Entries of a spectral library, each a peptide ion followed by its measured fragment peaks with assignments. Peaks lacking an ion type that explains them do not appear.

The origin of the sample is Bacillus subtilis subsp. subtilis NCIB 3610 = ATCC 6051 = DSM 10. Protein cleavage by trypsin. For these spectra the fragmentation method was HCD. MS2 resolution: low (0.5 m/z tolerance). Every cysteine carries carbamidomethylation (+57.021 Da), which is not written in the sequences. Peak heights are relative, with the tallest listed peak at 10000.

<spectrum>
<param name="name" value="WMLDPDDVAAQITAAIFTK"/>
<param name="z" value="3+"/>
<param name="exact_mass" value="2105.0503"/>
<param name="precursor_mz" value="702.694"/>
<Mz>248.2 290.1 395.1 431.1 508.2 522.2 546.1 579.1 650.3 651.3 751.2 752.4 864.5 873.3 874.3 972.4 973.6 992.5 993.4 1043.3 1063.6</Mz>
<abundance>2011 3138 3507 1535 1812 3645 3147 3430 4232 1232 10000 2577 4911 3903 1264 3072 1260 2587 1378 3249 2034</abundance>
<ann>"y2" "a2 or y5 2+" "y3" "b3" "y4" "b9 2+" "b4" "y5" "y6" "y6 isotope" "y7" "y7 isotope" "y8" "b7" "b7 isotope" "b8" "b8 isotope" "y9" "y9 isotope" "b9" "y10"</ann>
</spectrum>
Est. probability: 0.99